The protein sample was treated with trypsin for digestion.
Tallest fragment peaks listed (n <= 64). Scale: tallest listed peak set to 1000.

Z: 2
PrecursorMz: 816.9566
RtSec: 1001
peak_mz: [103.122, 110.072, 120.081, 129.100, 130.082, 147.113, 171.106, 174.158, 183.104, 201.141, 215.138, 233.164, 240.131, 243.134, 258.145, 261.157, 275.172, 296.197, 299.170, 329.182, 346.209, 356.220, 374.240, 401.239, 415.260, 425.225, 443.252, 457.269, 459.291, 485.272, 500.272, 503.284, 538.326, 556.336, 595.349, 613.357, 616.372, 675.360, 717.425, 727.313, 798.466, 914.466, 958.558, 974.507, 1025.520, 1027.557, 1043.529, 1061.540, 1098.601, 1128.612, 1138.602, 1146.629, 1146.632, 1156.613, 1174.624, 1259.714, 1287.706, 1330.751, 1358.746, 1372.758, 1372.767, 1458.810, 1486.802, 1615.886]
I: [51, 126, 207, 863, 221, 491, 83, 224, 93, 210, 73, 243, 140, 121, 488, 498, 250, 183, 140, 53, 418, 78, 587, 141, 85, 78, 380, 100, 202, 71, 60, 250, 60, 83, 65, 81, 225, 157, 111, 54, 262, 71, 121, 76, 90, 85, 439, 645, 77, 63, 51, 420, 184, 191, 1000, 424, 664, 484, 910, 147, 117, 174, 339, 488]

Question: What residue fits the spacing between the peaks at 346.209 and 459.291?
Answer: Measured gap 113.082 versus residue mass 113.084: a match to leucine or isoleucine (L/I).

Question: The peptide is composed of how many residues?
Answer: Residues: 15.

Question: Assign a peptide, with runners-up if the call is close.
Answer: IFSGNRPTTSILAQK (firm)

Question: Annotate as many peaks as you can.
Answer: Imm-F = 120.081 | y1+ = 147.113 | a2+ = 233.164 | y2-NH3+ = 258.145 | b2+ = 261.157 | y2+ = 275.172 | y3-NH3+ = 329.182 | y3+ = 346.209 | GNRP internal = 425.225 | y4+ = 459.291 | PTTSI internal = 500.272 | PTTSIL internal = 613.357 | b6+ = 675.360 | y9+ = 958.558 | b9+ = 974.507 | b10-H2O+ = 1043.529 | b10+ = 1061.540 | a11+ = 1146.629 | b11-H2O+ = 1156.613 | b11+ = 1174.624 | a12+ = 1259.714 | b12+ = 1287.706 | a13+ = 1330.751 | b13+ = 1358.746 | y13+ = 1372.758 | a14+ = 1458.810 | b14+ = 1486.802

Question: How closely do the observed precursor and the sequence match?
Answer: The error is -0.5 ppm relative to the theoretical m/z of 816.9570.

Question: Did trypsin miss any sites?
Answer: No missed sites.

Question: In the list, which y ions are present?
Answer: y1, y2, y3, y4, y9 and y13.

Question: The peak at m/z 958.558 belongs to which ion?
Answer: The ion y9+ gives the peak at m/z 958.558; it corresponds to the last 9 residues (PTTSILAQK), charge 1+.